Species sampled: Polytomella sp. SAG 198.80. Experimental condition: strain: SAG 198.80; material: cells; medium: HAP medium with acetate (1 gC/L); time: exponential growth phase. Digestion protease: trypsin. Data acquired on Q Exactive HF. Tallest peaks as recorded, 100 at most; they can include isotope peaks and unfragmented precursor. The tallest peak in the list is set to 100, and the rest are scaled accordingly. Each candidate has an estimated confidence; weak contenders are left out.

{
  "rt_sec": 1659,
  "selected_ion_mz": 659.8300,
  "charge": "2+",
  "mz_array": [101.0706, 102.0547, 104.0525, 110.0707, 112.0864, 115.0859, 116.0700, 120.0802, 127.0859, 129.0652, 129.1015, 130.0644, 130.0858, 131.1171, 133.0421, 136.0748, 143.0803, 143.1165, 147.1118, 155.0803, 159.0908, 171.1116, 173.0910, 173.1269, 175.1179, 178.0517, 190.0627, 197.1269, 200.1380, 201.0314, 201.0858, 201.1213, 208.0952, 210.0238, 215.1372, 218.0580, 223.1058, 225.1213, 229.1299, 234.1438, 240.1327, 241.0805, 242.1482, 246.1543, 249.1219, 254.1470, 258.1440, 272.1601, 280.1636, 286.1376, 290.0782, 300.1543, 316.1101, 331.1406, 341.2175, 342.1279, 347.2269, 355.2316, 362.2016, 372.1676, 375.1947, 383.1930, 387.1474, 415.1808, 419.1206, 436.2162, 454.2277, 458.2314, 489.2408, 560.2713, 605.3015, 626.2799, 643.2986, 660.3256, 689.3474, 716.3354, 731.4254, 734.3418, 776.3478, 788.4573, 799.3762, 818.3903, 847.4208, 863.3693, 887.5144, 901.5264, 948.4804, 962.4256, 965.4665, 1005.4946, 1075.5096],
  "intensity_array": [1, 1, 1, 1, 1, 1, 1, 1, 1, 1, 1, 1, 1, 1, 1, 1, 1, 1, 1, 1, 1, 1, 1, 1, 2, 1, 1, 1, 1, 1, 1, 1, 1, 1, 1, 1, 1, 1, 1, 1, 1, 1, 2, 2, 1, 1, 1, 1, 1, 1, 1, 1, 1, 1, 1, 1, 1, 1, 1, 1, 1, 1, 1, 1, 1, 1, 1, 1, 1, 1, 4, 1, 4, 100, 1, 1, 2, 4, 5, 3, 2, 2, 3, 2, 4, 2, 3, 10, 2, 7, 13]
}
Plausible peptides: {"EALGTLEGWQSK": "99%"}
Chemical formula: C58H91N15O20; Mass error: -8.4 ppm; Matched intensity: 15%; From protein: t-SNARE coiled-coil homology domain-containing protein (PPAR00522_LOCUS14422, A0A7S0V3Z0); Residues the ladder does not order: E1-A2, G8-W9
Ions assigned: 147.11 y1 | 234.14 y2 | 362.20 y3 | 605.30 y5 | 734.34 y6 | 847.42 y7 | 948.48 y8 | 1005.49 y9 | 201.09 b2 | 129.10 y1-18 | 130.09 y1-17 | 716.34 y6-18 | 454.23 b5-18 | 102.05 a1 | 173.09 a2 | 242.15 int(ALG) | 254.15 int(LGT-18) | 272.16 int(LGT) | 300.15 int(LEG) | 372.17 int(GWQ) | 101.07 imm(Q) | 159.09 imm(W)